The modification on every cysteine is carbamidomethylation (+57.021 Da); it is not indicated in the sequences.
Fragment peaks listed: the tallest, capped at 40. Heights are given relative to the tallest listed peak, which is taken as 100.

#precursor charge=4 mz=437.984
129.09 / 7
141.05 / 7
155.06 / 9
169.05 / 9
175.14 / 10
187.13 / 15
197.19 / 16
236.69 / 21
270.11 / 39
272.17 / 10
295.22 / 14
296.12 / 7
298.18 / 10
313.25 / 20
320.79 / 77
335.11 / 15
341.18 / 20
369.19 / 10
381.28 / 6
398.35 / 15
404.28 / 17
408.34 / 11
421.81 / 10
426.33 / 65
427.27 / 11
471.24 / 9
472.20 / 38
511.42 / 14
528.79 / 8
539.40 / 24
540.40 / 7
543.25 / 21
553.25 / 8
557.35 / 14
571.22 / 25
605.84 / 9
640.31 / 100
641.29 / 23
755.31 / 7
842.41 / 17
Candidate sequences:
- KALLIPGDVSDPAHCR: 0.99
Theoretical neutral mass: 1747.9039 Da | Intensity explained: 78% | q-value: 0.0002 | Measured neutral mass: 1747.907 Da | Order not fixed by the main ion series: K1-L3
Fragment annotation: y1 at 175.14 | y3^2 at 236.69 | b5^2 at 270.11 | y4^2 at 272.17 | b3-18 at 295.22 | b3 at 313.25 | y5^2 at 320.79 | y2 at 335.11 | a4 or y11-18^3 at 398.35 | b4-18 at 408.34 | y7^2 at 421.81 | b4 at 426.33 | b4 isotope at 427.27 | y8^2 at 471.24 | y3 at 472.20 | a5 or y14-18^3 at 511.42 | y9^2 at 528.79 | b5 at 539.40 | b5 isotope at 540.40 | y4 at 543.25 | y10^2 at 557.35 | y11^2 at 605.84 | y5 at 640.31 | y5 isotope at 641.29 | y6 at 755.31 | y7 at 842.41

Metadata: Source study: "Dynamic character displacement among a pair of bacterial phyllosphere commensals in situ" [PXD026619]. The study covers Rhizobium sp. Leaf68 and Sphingomonas sp. Leaf257. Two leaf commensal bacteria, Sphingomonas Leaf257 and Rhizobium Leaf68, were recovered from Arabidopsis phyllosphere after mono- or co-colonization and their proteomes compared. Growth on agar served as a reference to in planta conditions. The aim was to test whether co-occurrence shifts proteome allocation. Peptides were generated by digestion with trypsin. MS2 spectra: HCD, acquired on Orbitrap Fusion. The fragment scans are low resolution (about ±0.5 m/z).